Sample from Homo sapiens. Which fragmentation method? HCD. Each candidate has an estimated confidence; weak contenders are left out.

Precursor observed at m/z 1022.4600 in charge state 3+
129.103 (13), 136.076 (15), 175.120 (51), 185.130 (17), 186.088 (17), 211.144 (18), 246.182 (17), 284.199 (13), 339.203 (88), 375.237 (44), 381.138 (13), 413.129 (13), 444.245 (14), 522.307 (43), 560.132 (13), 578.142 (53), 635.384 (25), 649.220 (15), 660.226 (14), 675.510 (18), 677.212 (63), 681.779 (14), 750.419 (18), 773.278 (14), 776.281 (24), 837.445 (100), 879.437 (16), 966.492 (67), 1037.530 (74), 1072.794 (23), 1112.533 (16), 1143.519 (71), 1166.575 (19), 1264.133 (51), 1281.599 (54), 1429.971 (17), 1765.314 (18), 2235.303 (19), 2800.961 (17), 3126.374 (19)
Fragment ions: imm(Y) 136.076 | y1 175.120 | GQ internal 186.088 | y3 375.237 | DC[+57.0215]H internal 413.129 | y4 522.307 | y5 635.384 | y6 750.419 | y7 837.445 | y8 966.492 | y9 1037.530 | y10 1166.575 | y11 1281.599
Proposed peptide: LVLDC[+57.0215]HYPEDEVGQEDEAESDIFSIR (prob. 90%)
Backbone bonds with an ion: 10 of 25
Taxon: Homo sapiens
Precursor neutral mass: 3064.358 Da